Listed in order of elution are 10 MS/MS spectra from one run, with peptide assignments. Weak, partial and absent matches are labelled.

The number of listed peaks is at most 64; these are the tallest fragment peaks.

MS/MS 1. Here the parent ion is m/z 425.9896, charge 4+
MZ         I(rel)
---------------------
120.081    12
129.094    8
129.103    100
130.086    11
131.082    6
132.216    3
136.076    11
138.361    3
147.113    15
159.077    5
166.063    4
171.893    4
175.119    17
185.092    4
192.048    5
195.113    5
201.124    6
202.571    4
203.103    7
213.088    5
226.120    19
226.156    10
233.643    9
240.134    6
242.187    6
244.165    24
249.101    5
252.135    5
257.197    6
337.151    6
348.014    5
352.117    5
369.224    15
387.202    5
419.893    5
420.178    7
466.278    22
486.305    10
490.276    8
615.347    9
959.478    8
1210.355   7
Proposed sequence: IKKPQFEGSAENKPK, probability 90%
Molecular formula: C76H125N21O23
Matched peaks:
147.113 y1
244.165 y2
486.305 y4
615.347 y5
959.478 y9
242.187 b2
129.103 y1-H2O
130.086 y1-NH3
226.156 y2-H2O
120.081 imm. F

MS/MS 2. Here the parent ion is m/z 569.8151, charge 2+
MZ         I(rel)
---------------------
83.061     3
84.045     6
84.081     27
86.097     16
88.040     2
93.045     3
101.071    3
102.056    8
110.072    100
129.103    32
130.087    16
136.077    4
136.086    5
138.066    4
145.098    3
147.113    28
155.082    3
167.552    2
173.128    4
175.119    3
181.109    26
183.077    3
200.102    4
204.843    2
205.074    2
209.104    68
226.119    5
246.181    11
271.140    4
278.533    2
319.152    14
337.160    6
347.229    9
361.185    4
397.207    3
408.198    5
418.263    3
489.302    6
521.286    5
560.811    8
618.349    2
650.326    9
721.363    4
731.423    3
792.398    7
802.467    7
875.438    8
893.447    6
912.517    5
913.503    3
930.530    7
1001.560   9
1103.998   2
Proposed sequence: HAESQVNILK, probability 55%; alternatively FKTRSGDTVK, probability 10%
Another sequence also explains some of the peaks.
Matched peaks (top candidate):
147.113 y1
930.530 y8
1001.560 y9
209.104 b2
129.103 y1-H2O
130.087 y1-NH3
912.517 y8-H2O
913.503 y8-NH3
181.109 a2
560.811 prec-H2O^2
84.045 imm. E-H2O
84.081 imm. K-NH3
86.097 imm. L/I
101.071 imm. Q
102.056 imm. E
110.072 imm. H

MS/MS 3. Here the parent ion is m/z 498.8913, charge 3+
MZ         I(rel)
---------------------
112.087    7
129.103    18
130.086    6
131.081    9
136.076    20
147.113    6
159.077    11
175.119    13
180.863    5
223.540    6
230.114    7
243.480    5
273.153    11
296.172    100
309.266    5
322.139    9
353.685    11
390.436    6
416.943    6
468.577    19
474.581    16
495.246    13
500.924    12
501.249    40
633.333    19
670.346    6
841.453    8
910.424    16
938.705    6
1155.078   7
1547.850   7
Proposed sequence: unassigned

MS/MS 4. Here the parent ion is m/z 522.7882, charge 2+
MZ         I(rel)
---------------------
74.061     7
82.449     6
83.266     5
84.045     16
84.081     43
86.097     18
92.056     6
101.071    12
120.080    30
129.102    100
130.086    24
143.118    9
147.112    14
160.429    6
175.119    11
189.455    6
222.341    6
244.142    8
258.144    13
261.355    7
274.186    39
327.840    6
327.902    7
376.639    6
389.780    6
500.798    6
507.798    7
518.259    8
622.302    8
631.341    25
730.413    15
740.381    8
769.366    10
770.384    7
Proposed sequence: ADKVLEDVR, probability 90%
Molecular formula: C44H77N13O16
Matched peaks:
175.119 y1
274.186 y2
518.259 y4
631.341 y5
730.413 y6
84.045 imm. E-H2O
84.081 imm. K-NH3
86.097 imm. L/I

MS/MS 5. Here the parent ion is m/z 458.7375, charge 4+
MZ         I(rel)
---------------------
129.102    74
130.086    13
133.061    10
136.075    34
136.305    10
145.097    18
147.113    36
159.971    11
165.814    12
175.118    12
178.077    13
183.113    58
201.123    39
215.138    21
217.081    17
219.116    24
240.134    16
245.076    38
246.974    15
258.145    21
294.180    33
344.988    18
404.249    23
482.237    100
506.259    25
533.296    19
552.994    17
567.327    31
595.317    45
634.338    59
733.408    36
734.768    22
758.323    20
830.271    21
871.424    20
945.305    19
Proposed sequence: unassigned

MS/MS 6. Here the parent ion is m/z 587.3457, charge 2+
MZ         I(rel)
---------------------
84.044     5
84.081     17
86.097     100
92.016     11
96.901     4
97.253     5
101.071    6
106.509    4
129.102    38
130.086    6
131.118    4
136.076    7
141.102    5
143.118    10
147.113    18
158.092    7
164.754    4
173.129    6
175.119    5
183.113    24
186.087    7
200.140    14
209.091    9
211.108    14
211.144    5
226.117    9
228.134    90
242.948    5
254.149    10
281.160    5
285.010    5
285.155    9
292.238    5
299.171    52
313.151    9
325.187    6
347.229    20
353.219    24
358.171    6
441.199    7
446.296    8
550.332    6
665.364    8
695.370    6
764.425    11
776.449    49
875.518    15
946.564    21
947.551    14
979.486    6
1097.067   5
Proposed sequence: none found

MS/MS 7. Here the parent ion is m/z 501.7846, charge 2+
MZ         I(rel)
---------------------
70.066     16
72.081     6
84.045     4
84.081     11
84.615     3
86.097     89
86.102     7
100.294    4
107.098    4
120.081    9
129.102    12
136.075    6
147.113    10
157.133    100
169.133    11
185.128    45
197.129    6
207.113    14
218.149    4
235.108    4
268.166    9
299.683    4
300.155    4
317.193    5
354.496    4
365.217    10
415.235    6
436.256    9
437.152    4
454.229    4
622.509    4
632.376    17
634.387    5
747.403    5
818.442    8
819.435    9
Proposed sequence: not identified

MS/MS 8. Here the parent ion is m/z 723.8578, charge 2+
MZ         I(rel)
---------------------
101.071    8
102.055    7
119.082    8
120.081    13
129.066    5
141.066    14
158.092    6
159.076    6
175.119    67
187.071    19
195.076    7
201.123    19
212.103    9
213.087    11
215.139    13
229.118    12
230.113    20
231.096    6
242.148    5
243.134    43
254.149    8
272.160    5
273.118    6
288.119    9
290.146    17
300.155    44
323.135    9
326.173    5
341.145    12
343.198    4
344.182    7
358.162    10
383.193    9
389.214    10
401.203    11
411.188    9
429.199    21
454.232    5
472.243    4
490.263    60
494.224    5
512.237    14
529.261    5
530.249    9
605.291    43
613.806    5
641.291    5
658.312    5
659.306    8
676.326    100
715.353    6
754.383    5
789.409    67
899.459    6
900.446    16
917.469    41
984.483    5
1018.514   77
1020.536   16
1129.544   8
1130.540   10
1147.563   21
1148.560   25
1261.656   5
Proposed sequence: not identified

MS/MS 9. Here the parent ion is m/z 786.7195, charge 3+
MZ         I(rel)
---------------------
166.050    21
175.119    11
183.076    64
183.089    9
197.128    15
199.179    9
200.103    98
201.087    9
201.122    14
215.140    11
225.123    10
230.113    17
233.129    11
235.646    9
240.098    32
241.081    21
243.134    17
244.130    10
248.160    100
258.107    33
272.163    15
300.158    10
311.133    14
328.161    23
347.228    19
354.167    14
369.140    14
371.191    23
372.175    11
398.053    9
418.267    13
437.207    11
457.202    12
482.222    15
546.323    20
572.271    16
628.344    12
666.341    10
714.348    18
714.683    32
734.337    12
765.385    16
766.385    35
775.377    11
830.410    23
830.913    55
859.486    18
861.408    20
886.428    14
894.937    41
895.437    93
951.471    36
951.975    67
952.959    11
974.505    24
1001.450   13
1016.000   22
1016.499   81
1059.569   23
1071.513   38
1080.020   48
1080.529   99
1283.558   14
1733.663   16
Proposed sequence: no confident match

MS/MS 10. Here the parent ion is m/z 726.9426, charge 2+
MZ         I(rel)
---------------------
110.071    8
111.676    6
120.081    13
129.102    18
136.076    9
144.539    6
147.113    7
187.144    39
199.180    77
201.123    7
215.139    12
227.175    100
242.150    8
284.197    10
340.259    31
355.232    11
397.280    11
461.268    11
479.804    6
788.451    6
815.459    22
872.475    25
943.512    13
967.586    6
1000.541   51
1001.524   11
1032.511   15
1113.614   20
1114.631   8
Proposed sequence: LIIGHNVFVANKK, probability 55%
Matched peaks:
147.113 y1
1113.614 y10
227.175 b2
340.259 b3
397.280 b4
129.102 y1-H2O
199.180 a2
284.197 internal IIG
110.071 imm. H
120.081 imm. F

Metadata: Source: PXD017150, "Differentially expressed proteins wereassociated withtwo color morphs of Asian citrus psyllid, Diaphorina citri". The sample derives from Diaphorina citri. The enzyme used for digestion was trypsin. The spectra were recorded on Q Exactive.